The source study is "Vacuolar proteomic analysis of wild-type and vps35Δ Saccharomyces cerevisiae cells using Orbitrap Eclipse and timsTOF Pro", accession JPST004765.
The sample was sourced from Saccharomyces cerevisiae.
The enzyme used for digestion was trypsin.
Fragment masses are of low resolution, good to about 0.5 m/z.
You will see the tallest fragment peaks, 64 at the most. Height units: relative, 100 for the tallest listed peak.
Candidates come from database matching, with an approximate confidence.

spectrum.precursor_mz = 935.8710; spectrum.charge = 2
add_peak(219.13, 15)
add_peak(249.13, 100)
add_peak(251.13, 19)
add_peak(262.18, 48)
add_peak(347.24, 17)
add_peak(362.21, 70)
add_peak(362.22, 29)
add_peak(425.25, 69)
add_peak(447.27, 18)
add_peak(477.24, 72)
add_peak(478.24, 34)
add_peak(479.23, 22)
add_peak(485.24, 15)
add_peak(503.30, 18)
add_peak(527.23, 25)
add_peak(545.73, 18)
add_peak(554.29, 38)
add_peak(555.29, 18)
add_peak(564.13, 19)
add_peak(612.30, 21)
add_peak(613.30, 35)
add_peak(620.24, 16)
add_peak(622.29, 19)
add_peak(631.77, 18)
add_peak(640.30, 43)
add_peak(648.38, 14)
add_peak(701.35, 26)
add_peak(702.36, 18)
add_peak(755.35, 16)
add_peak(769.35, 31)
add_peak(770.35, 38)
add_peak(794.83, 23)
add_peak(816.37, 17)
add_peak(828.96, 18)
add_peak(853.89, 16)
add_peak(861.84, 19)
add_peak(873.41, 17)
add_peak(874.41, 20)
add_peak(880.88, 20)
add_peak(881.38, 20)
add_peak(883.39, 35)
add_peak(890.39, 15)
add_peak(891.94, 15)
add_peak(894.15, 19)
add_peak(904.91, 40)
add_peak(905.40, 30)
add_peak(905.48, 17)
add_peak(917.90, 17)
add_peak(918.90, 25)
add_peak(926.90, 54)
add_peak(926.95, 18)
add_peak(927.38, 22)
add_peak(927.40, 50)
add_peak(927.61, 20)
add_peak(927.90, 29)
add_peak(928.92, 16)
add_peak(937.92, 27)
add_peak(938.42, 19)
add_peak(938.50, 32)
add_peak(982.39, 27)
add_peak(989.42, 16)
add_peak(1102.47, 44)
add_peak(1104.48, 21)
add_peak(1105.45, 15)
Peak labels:
- 262.18: y2 +DK
- 425.25: y3 +Y
- 554.29: y4 +E
- 701.35: y5 +F
- 816.37: y6 +D
- 873.41: y7 +G
- 1102.47: y9 +ND
- 755.35: y12^2 +DYE
- 249.13: b2 +M(ox)T
- 362.21: b3 +I
- 477.24: b4 +D
- 640.30: b5 +Y
- 769.35: b6 +E
- 883.39: b7 +N
- 622.29: b5-18
- 612.30: a5
- 926.90: p-18^2
- 555.29: y4+i
Putative IDs: {"M(ox)TIDYENDGDFEYDK": "99%"}
PTMs: oxidation on M1; Formula: C80H111N17O33S; Monoisotopic mass: 1869.7251 Da; Bond coverage: 12 of 14; From protein: General amino acid permease AGP2 (AGP2, P38090); Protein's organism: Saccharomyces cerevisiae; Observed mass: 1869.727 Da